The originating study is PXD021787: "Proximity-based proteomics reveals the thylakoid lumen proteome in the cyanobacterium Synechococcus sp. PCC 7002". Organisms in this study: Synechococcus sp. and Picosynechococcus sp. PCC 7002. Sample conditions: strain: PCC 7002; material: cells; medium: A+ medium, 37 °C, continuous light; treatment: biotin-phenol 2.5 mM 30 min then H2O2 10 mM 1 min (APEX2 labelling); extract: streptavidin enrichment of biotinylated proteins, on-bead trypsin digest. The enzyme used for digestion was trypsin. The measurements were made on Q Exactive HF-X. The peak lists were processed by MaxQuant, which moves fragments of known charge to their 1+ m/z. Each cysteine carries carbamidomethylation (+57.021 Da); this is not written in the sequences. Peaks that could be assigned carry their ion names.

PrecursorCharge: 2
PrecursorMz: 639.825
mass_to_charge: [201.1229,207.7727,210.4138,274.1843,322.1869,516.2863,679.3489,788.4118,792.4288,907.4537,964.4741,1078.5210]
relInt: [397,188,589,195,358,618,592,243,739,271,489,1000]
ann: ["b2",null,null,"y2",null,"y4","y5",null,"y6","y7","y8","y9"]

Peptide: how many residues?
Its length is 11 residues.

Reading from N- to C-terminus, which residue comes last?
R = arginine.

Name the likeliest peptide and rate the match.
SLNGDLYNQVR
Assignment confidence: 0.99
Also possible: none

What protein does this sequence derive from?
Carboxysome assembly protein CcmM (ccmM, O30711, Picosynechococcus sp.), residues 229 to 239.